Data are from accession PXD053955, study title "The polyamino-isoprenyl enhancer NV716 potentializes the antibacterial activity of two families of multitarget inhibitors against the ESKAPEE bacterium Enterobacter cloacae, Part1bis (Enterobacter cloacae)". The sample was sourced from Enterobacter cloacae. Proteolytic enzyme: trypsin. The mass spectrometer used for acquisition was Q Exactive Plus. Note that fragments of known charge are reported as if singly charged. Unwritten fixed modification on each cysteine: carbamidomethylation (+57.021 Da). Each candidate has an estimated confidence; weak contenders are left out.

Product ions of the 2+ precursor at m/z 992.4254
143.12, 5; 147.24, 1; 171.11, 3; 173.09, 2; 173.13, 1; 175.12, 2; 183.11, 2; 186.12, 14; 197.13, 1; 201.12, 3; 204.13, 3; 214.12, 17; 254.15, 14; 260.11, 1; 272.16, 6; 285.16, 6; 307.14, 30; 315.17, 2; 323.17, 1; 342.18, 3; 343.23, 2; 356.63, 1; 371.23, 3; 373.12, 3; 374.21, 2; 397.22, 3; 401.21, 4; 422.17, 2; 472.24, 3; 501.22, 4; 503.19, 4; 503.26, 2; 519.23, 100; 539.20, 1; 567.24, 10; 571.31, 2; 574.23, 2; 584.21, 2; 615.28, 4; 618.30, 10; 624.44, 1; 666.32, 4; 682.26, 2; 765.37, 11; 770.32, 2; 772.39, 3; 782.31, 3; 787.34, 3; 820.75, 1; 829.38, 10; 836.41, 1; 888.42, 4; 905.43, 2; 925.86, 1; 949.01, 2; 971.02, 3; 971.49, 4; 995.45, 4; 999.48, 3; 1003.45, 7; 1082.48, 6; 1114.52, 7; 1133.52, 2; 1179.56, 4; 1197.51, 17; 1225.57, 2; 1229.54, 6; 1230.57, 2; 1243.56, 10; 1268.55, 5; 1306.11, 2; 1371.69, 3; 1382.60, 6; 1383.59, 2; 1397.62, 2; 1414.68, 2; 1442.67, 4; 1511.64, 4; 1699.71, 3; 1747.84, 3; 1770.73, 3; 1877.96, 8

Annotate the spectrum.
307.14 -> y2+ +CK, 422.17 -> y3+ +D, 519.23 -> y4+ +P, 618.30 -> y5+ +V, 765.37 -> y6+ +F, 995.45 -> y8+ +TE, 1082.48 -> y9+ +S, 1197.51 -> y10+ +N[+0.9840], 1268.55 -> y11+ +A, 1382.60 -> y12+ +N, 1511.64 -> y13+ +E, 1699.71 -> y15+ +GM, 1770.73 -> y16+ +A, 214.12 -> b2+ +NV, 285.16 -> b3+ +A, 342.18 -> b4+ +G, 787.34 -> b8+, 501.22 -> y4-H2O+, 770.32 -> b8-NH3+, 186.12 -> a2+, 143.12 -> VA-CO internal, 171.11 -> VA internal, 197.13 -> VP internal, 373.12 -> PDC internal

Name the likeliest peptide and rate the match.
NVAGMENAN[+0.9840]STEFVPDCK [very strong, 99%]

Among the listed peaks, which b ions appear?
b2, b3, b4 and b8.

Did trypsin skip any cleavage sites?
Zero missed sites.

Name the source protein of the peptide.
CTP synthase (pyrG, A0A155Z004), residues 392 to 409; it is shared, with other genes numbering 1.

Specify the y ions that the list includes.
y2, y3, y4, y5, y6, y8, y9, y10, y11, y12, y13, y15 and y16.